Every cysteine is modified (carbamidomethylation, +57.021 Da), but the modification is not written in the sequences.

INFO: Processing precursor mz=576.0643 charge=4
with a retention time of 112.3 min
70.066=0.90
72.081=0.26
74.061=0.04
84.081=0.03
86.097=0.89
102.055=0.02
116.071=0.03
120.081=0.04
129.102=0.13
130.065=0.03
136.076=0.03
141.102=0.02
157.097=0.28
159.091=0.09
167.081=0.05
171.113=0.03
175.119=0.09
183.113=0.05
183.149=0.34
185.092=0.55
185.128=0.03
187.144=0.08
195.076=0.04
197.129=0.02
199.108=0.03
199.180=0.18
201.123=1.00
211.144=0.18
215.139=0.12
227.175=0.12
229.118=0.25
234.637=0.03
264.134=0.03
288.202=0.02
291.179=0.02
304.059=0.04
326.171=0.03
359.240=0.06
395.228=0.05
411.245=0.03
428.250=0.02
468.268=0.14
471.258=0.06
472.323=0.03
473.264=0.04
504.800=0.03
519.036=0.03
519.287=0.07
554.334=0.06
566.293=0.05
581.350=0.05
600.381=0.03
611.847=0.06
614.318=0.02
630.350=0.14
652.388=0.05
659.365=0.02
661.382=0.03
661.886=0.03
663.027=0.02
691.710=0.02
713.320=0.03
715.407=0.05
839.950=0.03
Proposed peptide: DLPSPIGNWVDVKEVALGHVR
Reliability: 0.99
Elemental formula: C104H165N29O30; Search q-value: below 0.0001; From protein: D-lactaldehyde dehydrogenase (CNAG_02182, J9VN11); Residues whose order the peaks leave open: D1-L2, P5-I6, G7-W9, K13-V15, H19-V20
Identified fragments:
70.066=0.90 [P immonium]
72.081=0.26 [V immonium]
74.061=0.04 [unassigned]
84.081=0.03 [K-NH3 immonium]
86.097=0.89 [L/I immonium]
102.055=0.02 [E immonium]
116.071=0.03 [unassigned]
120.081=0.04 [unassigned]
129.102=0.13 [unassigned]
130.065=0.03 [unassigned]
136.076=0.03 [unassigned]
141.102=0.02 [unassigned]
157.097=0.28 [internal-PS-CO]
159.091=0.09 [W immonium]
167.081=0.05 [internal-PS-H2O]
171.113=0.03 [internal-IG]
175.119=0.09 [y1+]
183.113=0.05 [unassigned]
183.149=0.34 [internal-LP-CO]
185.092=0.55 [internal-PS]
185.128=0.03 [internal-AL]
187.144=0.08 [unassigned]
195.076=0.04 [unassigned]
197.129=0.02 [unassigned]
199.108=0.03 [unassigned]
199.180=0.18 [unassigned]
201.123=1.00 [a2+]
211.144=0.18 [internal-LP]
215.139=0.12 [unassigned]
227.175=0.12 [unassigned]
229.118=0.25 [b2+]
234.637=0.03 [y4++]
264.134=0.03 [unassigned]
288.202=0.02 [unassigned]
291.179=0.02 [y5++]
304.059=0.04 [unassigned]
326.171=0.03 [b3+]
359.240=0.06 [unassigned]
395.228=0.05 [internal-LPSP]
411.245=0.03 [y3+]
428.250=0.02 [internal-KEVA]
468.268=0.14 [y4+]
471.258=0.06 [unassigned]
472.323=0.03 [unassigned]
473.264=0.04 [unassigned]
504.800=0.03 [y9++]
519.036=0.03 [y19++++]
519.287=0.07 [y19++++ iso1]
554.334=0.06 [y10++]
566.293=0.05 [internal-PSPIGN]
581.350=0.05 [y5+]
600.381=0.03 [unassigned]
611.847=0.06 [y11++]
614.318=0.02 [unassigned]
630.350=0.14 [y17+++]
652.388=0.05 [y6+]
659.365=0.02 [y18+++]
661.382=0.03 [y12++]
661.886=0.03 [y12++ iso1]
663.027=0.02 [unassigned]
691.710=0.02 [y19+++]
713.320=0.03 [unassigned]
715.407=0.05 [unassigned]
839.950=0.03 [y15++]

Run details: Source species: Cryptococcus neoformans VNI. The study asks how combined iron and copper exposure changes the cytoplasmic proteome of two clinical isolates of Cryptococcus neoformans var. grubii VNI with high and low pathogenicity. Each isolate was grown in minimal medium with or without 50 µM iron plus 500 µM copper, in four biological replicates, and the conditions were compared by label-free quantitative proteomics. The sample: strain: clinical isolate 2807 (VNI); material: cytoplasmic protein extract of yeast cells; medium: minimal medium. The protease used was trypsin. The spectra were recorded on Q Exactive HF.